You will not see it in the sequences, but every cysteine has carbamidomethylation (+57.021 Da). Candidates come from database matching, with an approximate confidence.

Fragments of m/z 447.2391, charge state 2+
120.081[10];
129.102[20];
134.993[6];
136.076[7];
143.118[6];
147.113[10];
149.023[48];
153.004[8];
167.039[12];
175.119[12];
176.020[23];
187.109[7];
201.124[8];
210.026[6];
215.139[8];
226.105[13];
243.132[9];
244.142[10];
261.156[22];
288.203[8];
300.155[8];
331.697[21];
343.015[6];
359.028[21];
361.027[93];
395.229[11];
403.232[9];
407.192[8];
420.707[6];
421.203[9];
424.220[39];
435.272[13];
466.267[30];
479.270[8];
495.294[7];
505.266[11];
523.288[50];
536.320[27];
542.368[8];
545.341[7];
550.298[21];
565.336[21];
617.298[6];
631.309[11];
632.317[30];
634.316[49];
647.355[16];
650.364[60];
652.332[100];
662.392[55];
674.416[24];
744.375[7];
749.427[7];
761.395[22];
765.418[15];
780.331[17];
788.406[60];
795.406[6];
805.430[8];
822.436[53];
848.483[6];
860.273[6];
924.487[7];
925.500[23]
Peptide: AGLQ(+0.98)VYNK
Confidence: 99%
Other contenders: none
Modifications: deamidation on Q4; Elemental formula: C40H64N10O13; Protein: CD59 glycoprotein (CD59, P13987); Position in protein: 56-63; Taxon: Homo sapiens; Measured neutral mass: 892.464 Da; Order taken from the database: none
What each peak is: y1-H2O = 129.102; Y immonium = 136.076; y1 = 147.113; y2 = 261.156; internal GLQ(+0.98) = 300.155; y3-NH3 = 407.192; y3 = 424.220; internal LQ(+0.98)VY = 505.266; y4 = 523.288; y5 = 652.332; y6 = 765.418; y7 = 822.436

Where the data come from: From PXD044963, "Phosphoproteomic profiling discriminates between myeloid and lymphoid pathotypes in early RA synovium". The sample was sourced from Homo sapiens. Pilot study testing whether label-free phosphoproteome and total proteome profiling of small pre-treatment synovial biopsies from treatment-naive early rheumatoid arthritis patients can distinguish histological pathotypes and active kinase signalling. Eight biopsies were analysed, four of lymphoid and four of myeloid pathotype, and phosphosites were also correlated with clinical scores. Sample details: material: synovial tissue biopsy; clinical group: rheumatoid arthritis, lymphoid pathotype; treatment: none (treatment-naive); extract: total proteome. The peptides come from proteins digested with trypsin. The instrument was Q Exactive.